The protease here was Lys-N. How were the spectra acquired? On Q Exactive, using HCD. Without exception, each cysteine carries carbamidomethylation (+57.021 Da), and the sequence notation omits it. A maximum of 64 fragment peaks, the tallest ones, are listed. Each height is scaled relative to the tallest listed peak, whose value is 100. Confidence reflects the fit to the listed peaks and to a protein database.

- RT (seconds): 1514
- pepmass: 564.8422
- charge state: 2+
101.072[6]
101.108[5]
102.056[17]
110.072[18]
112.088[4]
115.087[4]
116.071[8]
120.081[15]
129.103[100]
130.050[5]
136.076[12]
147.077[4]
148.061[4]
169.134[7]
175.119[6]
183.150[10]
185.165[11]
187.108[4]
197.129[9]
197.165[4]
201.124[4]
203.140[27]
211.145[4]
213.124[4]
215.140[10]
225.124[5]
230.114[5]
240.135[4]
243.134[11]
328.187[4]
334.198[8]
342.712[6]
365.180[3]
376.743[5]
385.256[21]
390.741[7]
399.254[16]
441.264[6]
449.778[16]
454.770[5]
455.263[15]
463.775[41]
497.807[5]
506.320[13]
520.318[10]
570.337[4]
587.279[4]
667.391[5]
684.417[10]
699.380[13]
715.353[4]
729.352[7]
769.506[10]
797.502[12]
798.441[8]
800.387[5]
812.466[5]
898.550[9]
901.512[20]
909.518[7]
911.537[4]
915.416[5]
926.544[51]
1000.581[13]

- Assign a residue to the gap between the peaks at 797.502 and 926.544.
  Peak-to-peak difference 129.042; matches glutamate (E), residue mass 129.043.

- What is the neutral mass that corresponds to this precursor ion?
  In daltons, 1127.670, from (m/z − 1.00728) × 2.

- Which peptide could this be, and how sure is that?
  - KVARTQLELA	99%

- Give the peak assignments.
  b8 (926.54), b8^2 (463.78), y2 (203.14), y8 (901.51), E immonium (102.06), b7^2 (399.25), b8-17^2 (455.26), y9 (1000.58), b7 (797.50), a7 (769.51), b6 (684.42), b9^2 (520.32), a8 (898.55), b6-17^2 (334.20), b8-17 (909.52), b7-17^2 (390.74), b6^2 (342.71), Q immonium (101.07), y7-18 (812.47), a1 (101.11), b8-18^2 (454.77), b6-17 (667.39), b2-17 (211.15), R-17 immonium (112.09)

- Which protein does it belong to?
  Myosin heavy chain (BOX15_Mlig030327g1, A0A267EE99), residues 1554 to 1563; it is shared, with other genes numbering 4.

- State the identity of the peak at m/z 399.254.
  m/z 399.254 = b7^2; the first 7 residues (KVARTQL), charge 2+.